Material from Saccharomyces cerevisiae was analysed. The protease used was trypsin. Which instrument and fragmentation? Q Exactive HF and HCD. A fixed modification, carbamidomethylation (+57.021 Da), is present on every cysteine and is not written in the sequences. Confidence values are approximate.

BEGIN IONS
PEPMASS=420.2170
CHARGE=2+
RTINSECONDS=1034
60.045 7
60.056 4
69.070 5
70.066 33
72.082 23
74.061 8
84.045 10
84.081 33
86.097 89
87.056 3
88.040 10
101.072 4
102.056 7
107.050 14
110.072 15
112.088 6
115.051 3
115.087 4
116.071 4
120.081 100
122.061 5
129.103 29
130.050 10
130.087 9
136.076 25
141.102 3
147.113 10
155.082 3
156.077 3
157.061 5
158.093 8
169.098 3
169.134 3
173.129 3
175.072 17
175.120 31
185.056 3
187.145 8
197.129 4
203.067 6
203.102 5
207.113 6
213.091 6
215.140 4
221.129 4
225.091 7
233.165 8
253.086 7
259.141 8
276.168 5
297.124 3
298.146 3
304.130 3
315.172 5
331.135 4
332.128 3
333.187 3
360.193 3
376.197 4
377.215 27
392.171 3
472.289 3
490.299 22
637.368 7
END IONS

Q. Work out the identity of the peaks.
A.
| m/z | ion |
|---|---|
| 175.120 | y1+ +R |
| 276.168 | y2+ +T |
| 377.215 | y3+ +T |
| 490.299 | y4+ +I |
| 637.368 | y5+ +F |
| 203.067 | b2+ +DS |
| 158.093 | y1-NH3+ |
| 259.141 | y2-NH3+ |
| 360.193 | y3-NH3+ |
| 472.289 | y4-H2O+ |
| 185.056 | b2-H2O+ |
| 332.128 | b3-H2O+ |
| 88.040 | a1+ |
| 175.072 | a2+ |
| 187.145 | internal IT-CO |
| 197.129 | internal IT-H2O |
| 203.102 | internal TT |
| 215.140 | internal IT |
| 60.045 | imm S |
| 74.061 | imm T |
| 86.097 | imm L/I |
| 112.088 | imm R-NH3 |
| 120.081 | imm F |

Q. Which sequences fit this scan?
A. DSFITTR
Confidence: 99%